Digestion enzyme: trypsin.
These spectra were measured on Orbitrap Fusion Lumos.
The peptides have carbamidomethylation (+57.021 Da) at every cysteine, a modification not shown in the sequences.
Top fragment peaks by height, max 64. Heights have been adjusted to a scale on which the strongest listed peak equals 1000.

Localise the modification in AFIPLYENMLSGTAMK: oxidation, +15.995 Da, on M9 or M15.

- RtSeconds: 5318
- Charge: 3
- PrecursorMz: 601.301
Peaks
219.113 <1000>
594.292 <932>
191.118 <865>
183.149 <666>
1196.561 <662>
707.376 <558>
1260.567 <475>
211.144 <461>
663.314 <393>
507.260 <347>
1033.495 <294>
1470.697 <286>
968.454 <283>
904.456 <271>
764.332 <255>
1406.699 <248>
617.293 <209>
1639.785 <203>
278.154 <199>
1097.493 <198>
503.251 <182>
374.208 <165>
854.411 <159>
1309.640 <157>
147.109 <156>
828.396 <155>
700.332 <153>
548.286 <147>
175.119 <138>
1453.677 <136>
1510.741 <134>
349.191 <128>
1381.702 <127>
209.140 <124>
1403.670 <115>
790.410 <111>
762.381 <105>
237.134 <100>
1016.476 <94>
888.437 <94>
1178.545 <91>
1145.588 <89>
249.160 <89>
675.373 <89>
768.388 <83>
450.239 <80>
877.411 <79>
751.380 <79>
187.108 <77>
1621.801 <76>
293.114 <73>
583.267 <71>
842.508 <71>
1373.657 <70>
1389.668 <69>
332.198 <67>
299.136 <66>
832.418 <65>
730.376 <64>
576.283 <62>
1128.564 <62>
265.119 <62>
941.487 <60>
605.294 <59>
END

The ions y5 at 507.260, y6 at 594.292 and y7 at 707.376 fit M9 and not M15. The modification sits at M9, so the peptide is AFIPLYENM[Oxidation]LSGTAMK.

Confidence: 0.99
Fragment assignments: b2 (219.113); y6 (594.292); a2 (191.118); int IP-CO (183.149); y11-CH4SO (1196.561); y7 (707.376); y11 (1260.567); int IP (211.144); y5 (507.260); y10-CH4SO (1033.495); y13 (1470.697); y9 (968.454); y9-CH4SO (904.456); int PLYENM[Oxidation] (764.332); y13-CH4SO (1406.699); int PLYEN (617.293); y2 (278.154); y10 (1097.493); int PLYE (503.251); int PLY (374.208); y8 (854.411); y12-CH4SO (1309.640); y3 (349.191); y8-CH4SO (790.410); y4 (450.239); int YE (293.114); y12 (1373.657); b3 (332.198); y6-H2O (576.283); int YE-CO (265.119)